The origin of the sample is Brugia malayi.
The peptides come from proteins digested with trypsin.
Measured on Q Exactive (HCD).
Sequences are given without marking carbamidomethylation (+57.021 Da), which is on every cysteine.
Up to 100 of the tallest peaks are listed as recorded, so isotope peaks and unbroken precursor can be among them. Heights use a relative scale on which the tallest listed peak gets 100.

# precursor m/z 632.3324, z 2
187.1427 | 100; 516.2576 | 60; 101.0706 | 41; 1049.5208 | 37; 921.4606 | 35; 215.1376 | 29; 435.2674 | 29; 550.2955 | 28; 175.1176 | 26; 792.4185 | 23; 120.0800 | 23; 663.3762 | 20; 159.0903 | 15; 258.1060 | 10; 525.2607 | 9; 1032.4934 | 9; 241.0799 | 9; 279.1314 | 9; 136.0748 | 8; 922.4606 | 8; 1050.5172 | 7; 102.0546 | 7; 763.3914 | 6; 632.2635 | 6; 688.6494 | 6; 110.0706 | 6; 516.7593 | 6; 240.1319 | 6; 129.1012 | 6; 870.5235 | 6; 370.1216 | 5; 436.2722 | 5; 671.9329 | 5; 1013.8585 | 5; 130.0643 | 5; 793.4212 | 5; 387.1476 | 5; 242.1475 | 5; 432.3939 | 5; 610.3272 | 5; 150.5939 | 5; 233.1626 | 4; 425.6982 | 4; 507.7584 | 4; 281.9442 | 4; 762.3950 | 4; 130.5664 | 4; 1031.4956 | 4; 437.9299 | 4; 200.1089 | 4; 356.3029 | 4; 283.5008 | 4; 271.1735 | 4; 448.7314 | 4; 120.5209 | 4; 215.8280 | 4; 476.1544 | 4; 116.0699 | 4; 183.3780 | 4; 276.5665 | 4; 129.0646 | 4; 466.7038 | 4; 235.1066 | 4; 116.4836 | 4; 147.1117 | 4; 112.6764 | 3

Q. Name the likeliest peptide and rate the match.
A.
#1 TLQEEIDFIR [high]

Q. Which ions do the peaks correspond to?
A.
* 101.0706 = Imm-Q
* 102.0546 = Imm-E
* 120.0800 = Imm-F
* 175.1176 = y1
* 187.1427 = a2
* 215.1376 = b2
* 242.1475 = int(LQ)
* 258.1060 = int(QE)
* 271.1735 = y2-NH3
* 387.1476 = int(QEE)
* 435.2674 = y3
* 436.2722 = y3 iso1
* 516.2576 = y8-H2O++
* 516.7593 = y8-H2O++ iso1
* 525.2607 = y8++
* 550.2955 = y4
* 663.3762 = y5
* 792.4185 = y6
* 793.4212 = y6 iso1
* 921.4606 = y7
* 922.4606 = y7 iso1
* 1032.4934 = y8-NH3
* 1049.5208 = y8
* 1050.5172 = y8 iso1